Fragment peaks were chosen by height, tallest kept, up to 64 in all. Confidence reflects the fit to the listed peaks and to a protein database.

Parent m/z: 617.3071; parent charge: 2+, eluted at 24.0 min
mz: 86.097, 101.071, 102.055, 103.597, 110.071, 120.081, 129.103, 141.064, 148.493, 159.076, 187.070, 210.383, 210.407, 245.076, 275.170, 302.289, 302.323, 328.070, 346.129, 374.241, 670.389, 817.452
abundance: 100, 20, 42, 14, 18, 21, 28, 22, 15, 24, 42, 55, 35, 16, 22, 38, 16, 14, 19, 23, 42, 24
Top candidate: ADETFGPAAVGAK
ID confidence: fairly confident
Calculated mass: 1232.6037 Da
Matched intensity: 41%
Cleavages seen: 5 of 12
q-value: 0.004
Peaks accounted for: 275.17 (y3), 374.24 (y4), 670.39 (y8), 817.45 (y9), 187.07 (b2), 129.10 (y1-H2O), 159.08 (a2), 102.06 (imm E), 120.08 (imm F)

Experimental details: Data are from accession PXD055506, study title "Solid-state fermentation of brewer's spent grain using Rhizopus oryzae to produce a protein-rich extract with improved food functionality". The study covers Hordeum vulgare and Rhizopus arrhizus. Enzyme: trypsin. Precursors were fragmented using HCD; instrument: Q Exactive HF.